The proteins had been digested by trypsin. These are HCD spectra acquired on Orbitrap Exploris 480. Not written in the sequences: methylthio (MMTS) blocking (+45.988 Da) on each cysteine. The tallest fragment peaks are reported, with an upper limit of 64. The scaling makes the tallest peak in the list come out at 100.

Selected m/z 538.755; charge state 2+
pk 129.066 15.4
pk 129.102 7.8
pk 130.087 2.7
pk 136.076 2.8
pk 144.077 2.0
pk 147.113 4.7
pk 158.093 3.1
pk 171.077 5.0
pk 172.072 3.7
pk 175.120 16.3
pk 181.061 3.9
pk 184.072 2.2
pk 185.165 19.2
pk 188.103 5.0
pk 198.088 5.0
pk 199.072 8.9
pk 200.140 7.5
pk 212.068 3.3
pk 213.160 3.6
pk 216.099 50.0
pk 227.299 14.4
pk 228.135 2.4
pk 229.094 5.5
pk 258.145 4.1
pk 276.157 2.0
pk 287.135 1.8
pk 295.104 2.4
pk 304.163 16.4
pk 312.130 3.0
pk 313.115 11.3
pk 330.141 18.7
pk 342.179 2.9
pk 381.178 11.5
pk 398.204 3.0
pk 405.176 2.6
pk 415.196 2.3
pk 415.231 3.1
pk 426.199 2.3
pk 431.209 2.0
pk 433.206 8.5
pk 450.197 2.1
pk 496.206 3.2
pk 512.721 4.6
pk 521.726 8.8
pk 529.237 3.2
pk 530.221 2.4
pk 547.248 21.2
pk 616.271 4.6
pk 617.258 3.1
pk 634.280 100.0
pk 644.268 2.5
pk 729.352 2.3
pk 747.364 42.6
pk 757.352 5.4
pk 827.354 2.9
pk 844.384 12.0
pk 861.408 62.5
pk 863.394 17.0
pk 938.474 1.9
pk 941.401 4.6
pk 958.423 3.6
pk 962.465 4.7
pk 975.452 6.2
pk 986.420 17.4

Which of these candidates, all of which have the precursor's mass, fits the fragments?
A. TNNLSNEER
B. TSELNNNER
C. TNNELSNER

Answer A: TNNLSNEER.

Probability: 0.90
Annotated peaks: 158.09 -> y1-17; 175.12 -> y1; 188.10 -> a2; 198.09 -> b2-18; 199.07 -> b2-17; 200.14 -> internal NL-28; 216.10 -> b2; 228.14 -> internal NL; 229.09 -> internal NN; 287.14 -> y2-17; 304.16 -> y2; 312.13 -> b3-18; 313.12 -> b3-17; 330.14 -> b3; 342.18 -> internal NNL; 415.20 -> y3-18; 426.20 -> b4-17; 431.21 -> y7^2+; 433.21 -> y3; 529.24 -> y4-18; 530.22 -> y4-17; 547.25 -> y4; 616.27 -> y5-18; 617.26 -> y5-17; 634.28 -> y5; 729.35 -> y6-18; 747.36 -> y6; 844.38 -> y7-17; 861.41 -> y7; 958.42 -> y8-17; 975.45 -> y8